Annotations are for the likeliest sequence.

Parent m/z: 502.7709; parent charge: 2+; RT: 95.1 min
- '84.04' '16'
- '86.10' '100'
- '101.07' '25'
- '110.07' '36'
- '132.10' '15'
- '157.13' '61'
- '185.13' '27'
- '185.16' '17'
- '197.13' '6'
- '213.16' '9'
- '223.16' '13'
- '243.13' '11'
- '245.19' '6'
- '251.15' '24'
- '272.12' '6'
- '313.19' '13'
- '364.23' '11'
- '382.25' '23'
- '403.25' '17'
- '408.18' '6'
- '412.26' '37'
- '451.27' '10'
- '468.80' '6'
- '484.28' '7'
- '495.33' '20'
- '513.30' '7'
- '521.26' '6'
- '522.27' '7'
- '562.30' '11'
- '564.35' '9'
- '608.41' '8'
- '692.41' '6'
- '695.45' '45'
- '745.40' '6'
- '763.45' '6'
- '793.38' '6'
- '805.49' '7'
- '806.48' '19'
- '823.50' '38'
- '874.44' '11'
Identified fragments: y1 at 132.10; y3 at 408.18; y4 at 521.26; b2 at 213.16; b5 at 484.28; y2-H2O at 243.13; a2 at 185.16; internal DGV at 272.12; imm. E-H2O at 84.04; imm. L/I at 86.10
Leading candidate: VLDGVLM[Oxidation]EL
Assignment confidence: 0.95
Elemental formula: C44H77N9O15S | Mass error: +1.3 ppm | Intensity explained: 27% | Bonds covered: 4 of 8 | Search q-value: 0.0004 | Protein: Malate dehydrogenase, cytoplasmic (MDH1, P40925) | Protein's organism: Homo sapiens | Stretches of unproven order: V1-L2, D3-V5, M7-E8

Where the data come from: Species sampled: Homo sapiens. Recorded for this sample: run type: fraction series; strain: SK-N-MC expressing HLA-A*02:01; material: cells; health: Ewing sarcoma; treatment: interferon gamma; dose: 100 IU/mL; time: 24 h; extract: HLA class I peptides (bb7.2 immunoprecipitation); fraction: 7. Enzyme: none (no digestion step). Acquisition: HCD on Orbitrap Fusion.